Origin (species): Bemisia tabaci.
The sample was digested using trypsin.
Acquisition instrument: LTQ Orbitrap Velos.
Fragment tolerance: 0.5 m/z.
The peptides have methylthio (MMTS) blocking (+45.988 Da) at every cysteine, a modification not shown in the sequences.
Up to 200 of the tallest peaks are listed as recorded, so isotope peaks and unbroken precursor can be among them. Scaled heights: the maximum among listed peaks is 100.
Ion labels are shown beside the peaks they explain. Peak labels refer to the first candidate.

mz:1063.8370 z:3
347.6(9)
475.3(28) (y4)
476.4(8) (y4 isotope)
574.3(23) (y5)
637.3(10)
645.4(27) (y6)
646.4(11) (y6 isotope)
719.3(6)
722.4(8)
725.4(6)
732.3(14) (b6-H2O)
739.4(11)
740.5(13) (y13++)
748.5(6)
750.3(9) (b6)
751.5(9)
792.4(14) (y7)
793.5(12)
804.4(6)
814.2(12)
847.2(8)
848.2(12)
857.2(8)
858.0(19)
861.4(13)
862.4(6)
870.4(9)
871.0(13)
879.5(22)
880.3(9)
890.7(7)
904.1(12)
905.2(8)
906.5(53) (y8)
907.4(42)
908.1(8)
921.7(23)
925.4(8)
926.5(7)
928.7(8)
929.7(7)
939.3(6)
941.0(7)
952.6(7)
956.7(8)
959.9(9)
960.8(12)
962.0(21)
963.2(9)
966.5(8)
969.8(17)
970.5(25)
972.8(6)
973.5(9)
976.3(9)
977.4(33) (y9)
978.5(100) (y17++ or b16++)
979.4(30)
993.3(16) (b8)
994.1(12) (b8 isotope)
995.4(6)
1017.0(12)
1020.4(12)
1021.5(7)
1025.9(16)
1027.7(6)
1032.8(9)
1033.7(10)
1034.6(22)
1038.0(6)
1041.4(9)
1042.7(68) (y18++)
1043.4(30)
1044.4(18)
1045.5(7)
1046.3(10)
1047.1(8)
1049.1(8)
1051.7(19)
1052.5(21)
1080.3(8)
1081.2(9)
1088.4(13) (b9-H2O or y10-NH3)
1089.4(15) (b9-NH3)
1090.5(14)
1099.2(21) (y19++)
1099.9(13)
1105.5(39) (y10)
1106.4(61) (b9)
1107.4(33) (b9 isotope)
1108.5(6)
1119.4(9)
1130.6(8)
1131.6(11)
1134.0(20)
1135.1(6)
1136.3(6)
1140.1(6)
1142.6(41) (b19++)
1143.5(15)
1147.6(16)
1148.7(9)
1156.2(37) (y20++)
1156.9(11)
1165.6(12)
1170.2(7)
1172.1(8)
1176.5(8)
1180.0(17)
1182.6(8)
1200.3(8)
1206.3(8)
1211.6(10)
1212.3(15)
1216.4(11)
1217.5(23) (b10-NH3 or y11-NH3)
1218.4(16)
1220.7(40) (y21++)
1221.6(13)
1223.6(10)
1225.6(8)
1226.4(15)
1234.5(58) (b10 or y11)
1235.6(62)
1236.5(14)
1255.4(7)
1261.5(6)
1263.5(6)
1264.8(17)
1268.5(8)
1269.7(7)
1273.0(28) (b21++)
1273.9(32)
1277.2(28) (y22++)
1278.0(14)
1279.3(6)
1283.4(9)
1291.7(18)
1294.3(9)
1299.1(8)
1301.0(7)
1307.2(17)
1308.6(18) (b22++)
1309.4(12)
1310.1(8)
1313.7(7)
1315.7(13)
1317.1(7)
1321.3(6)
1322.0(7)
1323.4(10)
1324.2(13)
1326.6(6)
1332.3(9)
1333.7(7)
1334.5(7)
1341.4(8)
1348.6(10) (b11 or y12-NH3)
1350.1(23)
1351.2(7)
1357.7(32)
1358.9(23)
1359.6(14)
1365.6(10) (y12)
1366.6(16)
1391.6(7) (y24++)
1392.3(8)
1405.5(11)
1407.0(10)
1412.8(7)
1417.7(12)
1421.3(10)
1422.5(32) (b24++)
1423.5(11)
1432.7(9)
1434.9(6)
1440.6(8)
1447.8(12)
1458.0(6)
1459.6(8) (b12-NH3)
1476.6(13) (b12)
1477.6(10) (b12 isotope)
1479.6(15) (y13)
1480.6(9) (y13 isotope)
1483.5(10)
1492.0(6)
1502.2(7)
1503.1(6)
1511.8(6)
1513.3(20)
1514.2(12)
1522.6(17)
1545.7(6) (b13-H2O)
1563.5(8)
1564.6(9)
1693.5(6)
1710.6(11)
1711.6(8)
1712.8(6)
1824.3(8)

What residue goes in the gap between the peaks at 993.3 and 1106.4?
The distance between the peaks is 113.1, which fits the residue mass of leucine or isoleucine (L/I), 113.1.

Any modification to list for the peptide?
None to report.

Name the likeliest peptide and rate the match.
1. MFETQLENLQNQSFNMEQANFAVQSLK: 99%

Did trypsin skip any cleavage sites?
None present.

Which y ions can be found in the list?
y4, y5, y6, y7, y8, y9, y10, y12, y13, y18, y19, y20, y21, y22 and y24.